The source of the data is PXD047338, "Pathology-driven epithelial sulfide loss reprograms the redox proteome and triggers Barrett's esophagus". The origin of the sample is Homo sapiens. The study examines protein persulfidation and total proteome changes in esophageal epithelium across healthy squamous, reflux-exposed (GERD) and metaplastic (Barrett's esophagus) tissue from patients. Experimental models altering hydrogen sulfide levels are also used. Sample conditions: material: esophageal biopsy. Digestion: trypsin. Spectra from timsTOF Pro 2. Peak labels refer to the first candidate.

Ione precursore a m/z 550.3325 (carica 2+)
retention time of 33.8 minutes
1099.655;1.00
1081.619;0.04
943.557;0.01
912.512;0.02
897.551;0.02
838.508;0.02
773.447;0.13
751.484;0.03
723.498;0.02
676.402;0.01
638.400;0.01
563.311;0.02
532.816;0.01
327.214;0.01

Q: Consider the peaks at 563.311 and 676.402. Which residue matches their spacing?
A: Observed 113.091, residue mass 113.084, matched to leucine or isoleucine (L/I).

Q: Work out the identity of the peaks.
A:
563.311 → y5
676.402 → y6
773.447 → y7
327.214 → b3
638.400 → b6
751.484 → b7
838.508 → b8
912.512 → y8-NH3
1099.655 → precursor

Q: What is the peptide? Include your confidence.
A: AVRPLTLSSR
Match confidence: 99%